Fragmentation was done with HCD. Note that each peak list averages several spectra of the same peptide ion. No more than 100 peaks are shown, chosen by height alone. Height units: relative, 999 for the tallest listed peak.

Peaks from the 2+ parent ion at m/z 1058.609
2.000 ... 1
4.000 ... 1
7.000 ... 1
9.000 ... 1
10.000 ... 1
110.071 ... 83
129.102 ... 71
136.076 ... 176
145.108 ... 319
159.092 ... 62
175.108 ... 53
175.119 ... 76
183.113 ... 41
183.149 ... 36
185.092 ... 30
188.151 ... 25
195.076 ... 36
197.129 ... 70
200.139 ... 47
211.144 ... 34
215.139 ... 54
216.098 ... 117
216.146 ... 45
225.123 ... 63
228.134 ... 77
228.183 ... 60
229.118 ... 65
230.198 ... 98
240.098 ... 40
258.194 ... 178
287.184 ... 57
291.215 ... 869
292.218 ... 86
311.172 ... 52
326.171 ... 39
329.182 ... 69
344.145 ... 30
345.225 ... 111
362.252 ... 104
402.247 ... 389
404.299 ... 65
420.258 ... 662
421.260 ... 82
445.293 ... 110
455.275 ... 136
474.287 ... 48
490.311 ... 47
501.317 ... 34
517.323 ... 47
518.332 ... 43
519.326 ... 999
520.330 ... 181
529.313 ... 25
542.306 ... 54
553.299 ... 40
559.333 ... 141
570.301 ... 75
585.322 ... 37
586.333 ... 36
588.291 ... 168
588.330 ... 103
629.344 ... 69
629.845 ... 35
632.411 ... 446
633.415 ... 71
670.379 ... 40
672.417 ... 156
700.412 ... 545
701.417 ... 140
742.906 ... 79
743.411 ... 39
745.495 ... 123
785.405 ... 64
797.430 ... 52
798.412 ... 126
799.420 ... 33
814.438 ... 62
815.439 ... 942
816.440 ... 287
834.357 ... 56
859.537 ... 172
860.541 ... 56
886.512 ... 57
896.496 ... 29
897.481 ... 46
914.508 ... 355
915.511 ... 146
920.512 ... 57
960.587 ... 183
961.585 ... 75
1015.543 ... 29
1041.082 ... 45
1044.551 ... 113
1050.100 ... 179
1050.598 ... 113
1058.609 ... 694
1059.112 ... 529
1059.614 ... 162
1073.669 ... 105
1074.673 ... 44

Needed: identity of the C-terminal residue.
Lysine, symbol K.

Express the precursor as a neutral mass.
2115.203 Da, which is the difference m/z − 1.00728 multiplied by 2.

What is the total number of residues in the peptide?
Its length is 16 residues.

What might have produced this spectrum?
{"[+144.1021]-LSQNLDVELTNLIVEK[+144.1021]": 0.99}

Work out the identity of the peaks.
145.108 (cleaved tag) | 197.129 (int. LT-18) | 200.139 (int. NL-28) | 215.139 (int. LT) | 216.098 (int. SQ) | 228.134 (int. NL) | 229.118 (int. LD) | 230.198 (a1) | 258.194 (b1) | 291.215 (y1) | 292.218 (y1 iso1) | 311.172 (int. LTN-18) | 329.182 (int. LTN) | 344.145 (int. DVE) | 345.225 (b2) | 402.247 (y2-18) | 420.258 (y2) | 421.260 (y2 iso1) | 445.293 (a3) | 455.275 (b3-18) | 501.317 (y3-18) | 519.326 (y3) | 520.330 (y3 iso1) | 570.301 (b4-17) | 632.411 (y4) | 633.415 (y4 iso1) | 672.417 (a5) | 700.412 (b5) | 701.417 (b5 iso1) | 745.495 (y5) | 797.430 (b6-18) | 798.412 (b6-17) | 799.420 (b6-17 iso1) | 815.439 (b6) | 816.440 (b6 iso1) | 859.537 (y6) | 860.541 (y6 iso1) | 886.512 (a7) | 896.496 (b7-18) | 897.481 (b7-17) | 914.508 (b7) | 915.511 (b7 iso1) | 960.587 (y7) | 961.585 (y7 iso1) | 1050.100 (p-17^2) | 1050.598 (p-17^2 iso1) | 1058.609 (p^2) | 1059.112 (p^2 iso1) | 1059.614 (p^2 iso2) | 1073.669 (y8) | 1074.673 (y8 iso1)

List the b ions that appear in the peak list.
b1, b2, b5, b6 and b7.

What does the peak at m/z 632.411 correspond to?
The ion y4 accounts for m/z 632.411: the last 4 residues (IVEK), charge 1+.